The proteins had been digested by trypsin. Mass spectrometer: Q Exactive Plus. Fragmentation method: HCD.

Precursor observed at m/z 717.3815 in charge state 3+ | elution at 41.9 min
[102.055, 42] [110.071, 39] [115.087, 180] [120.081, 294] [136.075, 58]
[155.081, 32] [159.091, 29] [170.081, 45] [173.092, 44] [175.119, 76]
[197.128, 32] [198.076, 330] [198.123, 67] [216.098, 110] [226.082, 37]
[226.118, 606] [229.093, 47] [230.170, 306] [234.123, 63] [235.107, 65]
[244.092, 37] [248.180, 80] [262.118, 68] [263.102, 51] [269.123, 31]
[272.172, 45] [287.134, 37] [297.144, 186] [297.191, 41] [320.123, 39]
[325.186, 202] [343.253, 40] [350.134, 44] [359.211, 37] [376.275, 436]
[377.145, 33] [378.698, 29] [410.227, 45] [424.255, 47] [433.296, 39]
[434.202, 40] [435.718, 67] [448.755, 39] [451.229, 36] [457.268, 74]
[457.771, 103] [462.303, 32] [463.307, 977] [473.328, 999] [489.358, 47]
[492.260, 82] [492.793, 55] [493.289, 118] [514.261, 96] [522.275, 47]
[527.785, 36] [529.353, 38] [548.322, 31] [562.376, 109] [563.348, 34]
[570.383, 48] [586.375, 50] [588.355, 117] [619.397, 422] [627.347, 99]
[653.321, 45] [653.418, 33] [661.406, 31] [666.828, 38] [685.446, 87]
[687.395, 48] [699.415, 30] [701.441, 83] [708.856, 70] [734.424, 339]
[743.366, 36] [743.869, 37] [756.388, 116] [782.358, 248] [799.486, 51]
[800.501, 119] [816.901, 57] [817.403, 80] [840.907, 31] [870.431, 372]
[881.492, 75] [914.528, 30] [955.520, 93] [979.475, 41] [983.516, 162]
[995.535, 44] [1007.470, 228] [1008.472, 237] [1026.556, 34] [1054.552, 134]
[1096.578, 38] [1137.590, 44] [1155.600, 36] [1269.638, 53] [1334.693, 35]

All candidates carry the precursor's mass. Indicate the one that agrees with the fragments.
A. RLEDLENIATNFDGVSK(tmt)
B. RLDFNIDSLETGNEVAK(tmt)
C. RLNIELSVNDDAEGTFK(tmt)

A.

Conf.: 99%
Peak annotations:
mz,ion
102.055,E immonium
120.081,F immonium
230.170,cleaved tag
269.123,internal ATN-H2O
287.134,internal ATN
320.123,internal FDG
376.275,y1
377.145,internal NFD
378.698,b6++
434.202,internal ATNF
435.718,b7++
463.307,y2
492.260,b8++
514.261,b4
527.785,b9++
562.376,y3
619.397,y4
627.347,b5
708.856,b12++
734.424,y5
756.388,b6
870.431,b7
881.492,y6
955.520,a8
983.516,b8
995.535,y7
1026.556,a9
1054.552,b9
1096.578,y8
1137.590,b10-H2O
1155.600,b10
1269.638,b11